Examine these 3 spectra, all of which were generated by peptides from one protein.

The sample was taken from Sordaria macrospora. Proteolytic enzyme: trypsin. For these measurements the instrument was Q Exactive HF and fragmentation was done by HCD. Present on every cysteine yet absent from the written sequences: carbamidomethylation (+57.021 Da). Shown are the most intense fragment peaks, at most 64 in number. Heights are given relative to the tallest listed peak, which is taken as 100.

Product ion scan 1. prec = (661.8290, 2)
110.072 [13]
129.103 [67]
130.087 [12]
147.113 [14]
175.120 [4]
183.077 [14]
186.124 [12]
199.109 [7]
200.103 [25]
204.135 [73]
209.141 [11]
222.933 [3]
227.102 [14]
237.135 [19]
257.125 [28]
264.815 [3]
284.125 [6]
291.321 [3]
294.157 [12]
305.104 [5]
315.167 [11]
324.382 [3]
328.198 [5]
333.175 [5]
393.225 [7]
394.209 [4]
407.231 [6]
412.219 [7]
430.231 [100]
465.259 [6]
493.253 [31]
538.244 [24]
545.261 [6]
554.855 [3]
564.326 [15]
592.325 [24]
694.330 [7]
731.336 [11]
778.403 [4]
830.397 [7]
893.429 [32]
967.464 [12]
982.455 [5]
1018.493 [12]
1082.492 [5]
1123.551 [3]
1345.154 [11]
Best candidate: AQGVHVWDPEGK
Confidence in the match: 0.99
Lower-ranked matches: none found
Labelled peaks: Imm-H (110.072), y1-18 (129.103), y1-17 (130.087), y1 (147.113), b2-17 (183.077), y2-18 (186.124), int(PE-28) (199.109), b2 (200.103), y2 (204.135), int(VH-28) (209.141), int(PE) (227.102), int(VH) (237.135), b3 (257.125), int(PEG) (284.125), int(GVH) (294.157), y3-18 (315.167), y3 (333.175), int(GVHV) (393.225), y4-18 (412.219), y4 (430.231), a5 (465.259), b5 (493.253), int(HVWD) (538.244), y5 (545.261), a6 (564.326), b6 (592.325), y6 (731.336), b7 (778.403), y7 (830.397), b8 (893.429), y8 (967.464), y10 (1123.551)

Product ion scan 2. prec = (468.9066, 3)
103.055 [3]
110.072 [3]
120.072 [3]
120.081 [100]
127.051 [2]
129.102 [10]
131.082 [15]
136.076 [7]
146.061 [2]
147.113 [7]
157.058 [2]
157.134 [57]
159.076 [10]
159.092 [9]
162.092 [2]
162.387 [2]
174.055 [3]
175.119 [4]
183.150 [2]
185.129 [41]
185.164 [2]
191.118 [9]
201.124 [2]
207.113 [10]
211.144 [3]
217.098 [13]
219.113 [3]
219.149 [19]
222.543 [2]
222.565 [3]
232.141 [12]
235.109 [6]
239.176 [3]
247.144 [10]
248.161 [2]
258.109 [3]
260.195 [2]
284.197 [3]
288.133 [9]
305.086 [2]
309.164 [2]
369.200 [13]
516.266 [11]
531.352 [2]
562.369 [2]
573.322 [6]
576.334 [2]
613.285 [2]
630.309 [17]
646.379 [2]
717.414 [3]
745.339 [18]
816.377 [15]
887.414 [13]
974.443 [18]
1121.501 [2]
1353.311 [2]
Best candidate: ALVFSAADNFHGR
Confidence in the match: 0.99
Lower-ranked matches: none found
Labelled peaks: Imm-H (110.072), Imm-F (120.081), int(SA-28) (131.082), a2 (157.134), int(SA) (159.076), y1 (175.119), b2 (185.129), int(FS-28) (207.113), int(FS-18) (217.098), int(VF-28) (219.149), y2 (232.141), int(FS) (235.109), int(VF) (247.144), int(AAD) (258.109), b3 (284.197), y3 (369.200), y4 (516.266), y5-17 (613.285), y5 (630.309), y6 (745.339), y7 (816.377), y8 (887.414), y9 (974.443)

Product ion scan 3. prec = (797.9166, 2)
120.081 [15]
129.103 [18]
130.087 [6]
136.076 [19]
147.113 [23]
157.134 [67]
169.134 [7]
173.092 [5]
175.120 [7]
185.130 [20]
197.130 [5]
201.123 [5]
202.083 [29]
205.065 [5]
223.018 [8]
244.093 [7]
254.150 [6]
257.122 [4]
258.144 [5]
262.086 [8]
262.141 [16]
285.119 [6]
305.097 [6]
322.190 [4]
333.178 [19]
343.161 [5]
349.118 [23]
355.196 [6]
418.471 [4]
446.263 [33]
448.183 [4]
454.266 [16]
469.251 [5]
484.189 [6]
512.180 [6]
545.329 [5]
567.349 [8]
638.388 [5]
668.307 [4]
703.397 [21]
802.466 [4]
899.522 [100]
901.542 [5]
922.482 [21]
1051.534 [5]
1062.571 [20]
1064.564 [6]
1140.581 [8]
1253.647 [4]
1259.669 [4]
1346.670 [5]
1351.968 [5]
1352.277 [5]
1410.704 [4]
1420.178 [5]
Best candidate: AISGGM[Oxidation]YPVSAVLADK
Confidence in the match: 0.99
Lower-ranked matches: none found
Labelled peaks: y1-18 (129.103), y1-17 (130.087), Imm-Y (136.076), y1 (147.113), a2 (157.134), int(PV-28) (169.134), b2 (185.130), int(PV) (197.130), int(IS) (201.123), int(SGG) (202.083), int(GM[Oxidation]) (205.065), b3-18 (254.150), int(ISG) (258.144), int(GGM[Oxidation]) (262.086), y2 (262.141), y3 (333.178), int(SGGM[Oxidation]) (349.118), int(PVSA) (355.196), y4 (446.263), int(PVSAV) (454.266), y5 (545.329), int(PVSAVL) (567.349), y7 (703.397), y8 (802.466), y9 (899.522), y10 (1062.571), y13-64 (1259.669), y14 (1410.704)

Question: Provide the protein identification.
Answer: Ornithine aminotransferase (SMACR_02234, A0A8S8ZBE3).

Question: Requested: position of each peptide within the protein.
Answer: AQGVHVWDPEGK (57-68), ALVFSAADNFHGR (160-172), AISGGMYPVSAVLADK (295-310).

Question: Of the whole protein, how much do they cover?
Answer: That is 41 of 452 residues, so 9%.